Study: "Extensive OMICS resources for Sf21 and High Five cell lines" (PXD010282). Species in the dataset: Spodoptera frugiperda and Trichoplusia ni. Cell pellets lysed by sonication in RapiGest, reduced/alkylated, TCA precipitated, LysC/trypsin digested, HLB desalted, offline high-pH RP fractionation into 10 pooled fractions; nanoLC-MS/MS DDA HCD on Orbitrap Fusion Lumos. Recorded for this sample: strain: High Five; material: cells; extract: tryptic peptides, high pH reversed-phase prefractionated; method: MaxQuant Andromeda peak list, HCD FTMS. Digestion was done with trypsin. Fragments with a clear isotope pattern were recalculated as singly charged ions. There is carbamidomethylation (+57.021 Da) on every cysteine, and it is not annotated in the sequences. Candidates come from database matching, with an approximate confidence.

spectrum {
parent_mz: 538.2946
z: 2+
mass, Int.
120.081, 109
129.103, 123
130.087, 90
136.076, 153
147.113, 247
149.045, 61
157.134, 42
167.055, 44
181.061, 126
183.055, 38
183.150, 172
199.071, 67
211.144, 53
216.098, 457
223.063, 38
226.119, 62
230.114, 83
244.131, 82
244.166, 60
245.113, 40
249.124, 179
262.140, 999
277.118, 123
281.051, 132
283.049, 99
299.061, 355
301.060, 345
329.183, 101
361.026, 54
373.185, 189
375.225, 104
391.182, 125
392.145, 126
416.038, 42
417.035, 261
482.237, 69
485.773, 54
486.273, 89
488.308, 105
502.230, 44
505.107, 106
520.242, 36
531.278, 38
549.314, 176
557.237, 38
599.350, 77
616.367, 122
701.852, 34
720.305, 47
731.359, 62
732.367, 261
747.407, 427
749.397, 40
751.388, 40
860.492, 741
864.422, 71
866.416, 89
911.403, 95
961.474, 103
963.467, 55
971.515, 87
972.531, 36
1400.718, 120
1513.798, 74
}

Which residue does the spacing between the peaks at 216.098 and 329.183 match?
The match is leucine or isoleucine (L/I): gap 113.085, residue mass 113.084.

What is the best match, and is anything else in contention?
SQLMQLLDK - 0.99

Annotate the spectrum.
262.140: y2; 860.492: y7; 216.098: b2; 747.407: y6; 147.113: y1; 129.103: y1-18; 616.367: y5; 488.308: y4; 375.225: y3; 329.183: b3; 130.087: y1-17; 486.273: int. LMQL; 244.131: y2-18; 199.071: b2-17; 485.773: y8-18(2+); 245.113: y2-17

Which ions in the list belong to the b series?
b2 and b3.

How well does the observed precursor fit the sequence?
A theoretical m/z of 538.2944 puts the error at +0.3 ppm.